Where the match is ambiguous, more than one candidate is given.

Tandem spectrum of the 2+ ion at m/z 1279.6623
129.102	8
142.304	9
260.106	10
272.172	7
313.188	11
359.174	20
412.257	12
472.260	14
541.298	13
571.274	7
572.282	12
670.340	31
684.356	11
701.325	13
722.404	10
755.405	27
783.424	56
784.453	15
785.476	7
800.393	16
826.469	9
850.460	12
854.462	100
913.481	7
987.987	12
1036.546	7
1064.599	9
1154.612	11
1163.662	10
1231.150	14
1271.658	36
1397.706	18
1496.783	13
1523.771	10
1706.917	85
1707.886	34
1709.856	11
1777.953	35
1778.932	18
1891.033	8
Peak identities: y2 +PR at 272.172 | b2 +MQ at 260.106 | b3 +V at 359.174 | b4 +I at 472.260 | b6 +IH at 722.404 | b7 +Q at 850.460 | b8 +W at 1036.546
Possible peptides:
- MQVIIHQWAFNGSFDQLASLPR 90%
Mods: none
Formula: C117H176N32O31S
Theoretical neutral mass: 2557.2900 Da
Matched intensity: 10%
Bonds covered: 7 of 21
Source protein: DOMON-like domain-containing protein (Amuc_1467, B2UL16)
Species: Akkermansia muciniphila
Neutral mass: 2557.310 Da

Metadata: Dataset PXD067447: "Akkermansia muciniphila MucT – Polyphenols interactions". Source species: Akkermansia muciniphila ATCC BAA-835. Sample conditions: strain: MucT (ATCC BAA-835); material: cells; medium: basal medium; treatment: vehicle control; time: 21 h. Cleavage enzyme: trypsin. Note that the data were acquired on Orbitrap Exploris 480 with HCD fragmentation.